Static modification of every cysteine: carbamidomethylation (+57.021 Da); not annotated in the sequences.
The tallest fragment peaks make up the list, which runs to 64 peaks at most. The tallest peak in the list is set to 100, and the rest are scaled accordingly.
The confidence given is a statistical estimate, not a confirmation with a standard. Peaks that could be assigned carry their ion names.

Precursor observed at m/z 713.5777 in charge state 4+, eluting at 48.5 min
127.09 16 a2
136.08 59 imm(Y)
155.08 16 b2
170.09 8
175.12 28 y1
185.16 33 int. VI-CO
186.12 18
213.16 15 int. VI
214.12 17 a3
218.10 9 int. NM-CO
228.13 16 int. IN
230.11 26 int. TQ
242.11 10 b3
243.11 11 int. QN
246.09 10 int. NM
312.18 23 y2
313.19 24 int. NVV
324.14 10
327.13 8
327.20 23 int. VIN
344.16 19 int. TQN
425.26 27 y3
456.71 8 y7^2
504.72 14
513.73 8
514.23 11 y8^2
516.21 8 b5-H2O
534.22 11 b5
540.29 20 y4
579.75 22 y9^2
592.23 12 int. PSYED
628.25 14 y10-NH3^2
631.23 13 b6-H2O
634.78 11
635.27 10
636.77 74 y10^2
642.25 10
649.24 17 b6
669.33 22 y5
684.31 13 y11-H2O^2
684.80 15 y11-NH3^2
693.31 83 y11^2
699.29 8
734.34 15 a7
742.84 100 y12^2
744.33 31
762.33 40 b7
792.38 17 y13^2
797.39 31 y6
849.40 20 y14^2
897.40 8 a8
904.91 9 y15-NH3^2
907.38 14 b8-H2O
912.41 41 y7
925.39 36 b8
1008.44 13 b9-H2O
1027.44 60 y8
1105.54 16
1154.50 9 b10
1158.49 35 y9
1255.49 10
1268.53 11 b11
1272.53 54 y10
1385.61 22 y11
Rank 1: GPSYEDLYTQNVVINMDDQEDLHR
Posterior probability: 0.95
Modifications: none; Elemental formula: C121H183N33O45S; Theoretical neutral mass: 2850.2767 Da; Mass error: +1.8 ppm; Bond coverage: 20 of 23; Protein: General transcription factor IIE subunit 1 (GTF2E1, P29083); Position in protein: 243-266; Organism: Homo sapiens; Residues the ladder does not order: G1-P2, Y4-E5, T9-Q10

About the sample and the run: Sample origin: Homo sapiens. enzyme=trypsin. Fragmented by HCD.